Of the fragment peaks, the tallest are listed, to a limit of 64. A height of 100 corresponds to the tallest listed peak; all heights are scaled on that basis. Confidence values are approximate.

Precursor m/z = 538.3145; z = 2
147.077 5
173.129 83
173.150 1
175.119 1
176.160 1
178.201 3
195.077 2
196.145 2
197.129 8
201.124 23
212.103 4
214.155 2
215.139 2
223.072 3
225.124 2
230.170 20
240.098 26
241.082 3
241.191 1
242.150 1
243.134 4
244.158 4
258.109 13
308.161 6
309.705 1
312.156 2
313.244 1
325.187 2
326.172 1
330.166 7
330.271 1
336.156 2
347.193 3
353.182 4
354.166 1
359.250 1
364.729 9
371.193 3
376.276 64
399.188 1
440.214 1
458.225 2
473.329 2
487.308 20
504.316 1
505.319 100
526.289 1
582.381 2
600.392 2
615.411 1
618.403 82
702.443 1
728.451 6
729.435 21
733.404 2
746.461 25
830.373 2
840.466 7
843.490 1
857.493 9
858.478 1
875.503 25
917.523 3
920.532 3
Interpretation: SIEQLEK(tmt) (confidence 99%)
PTMs: a TMT 6/10/11-plex tag on K7; Elemental formula: C44[13C]4H83N10[15N]O16; Mass error: +1.9 ppm; Intensity explained: 87%; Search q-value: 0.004; Source protein: Glycerol-3-phosphate dehydrogenase [NAD(+)], cytoplasmic (Gpd1, P13707); Taxon: Mus musculus
Peaks accounted for:
y2	505.319
a2	173.129
y3	618.403
y1	376.276
EQ-H2O internal	240.098
y4	746.461
y5	875.503
b2	201.124
y4-NH3	729.435
y2-H2O	487.308
intact tag	230.170
EQ internal	258.109
y5-H2O	857.493
y4-H2O 2+	364.729
b3	330.166
y4-H2O	728.451
IE internal	243.134
IEQ-H2O internal	353.182
IEQ internal	371.193
QL-CO internal	214.155
y3-H2O	600.392
b3-H2O	312.156
IE-CO internal	215.139
b4	458.225
IE-H2O internal	225.124
b4-H2O	440.214
QL internal	242.150
y1-NH3	359.250
y5-NH3	858.478

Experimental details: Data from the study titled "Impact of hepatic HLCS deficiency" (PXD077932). Taxon: Mus musculus. Experimental condition: run type: fraction series; material: liver; genotype: Hlcs floxed; time: 24 h fasted; tmt mix: eGFP-injected control and iCre-injected Hlcs liver knockout; fraction: 7. Digestion was done with trypsin. Spectra were recorded on Orbitrap Fusion Lumos using HCD fragmentation.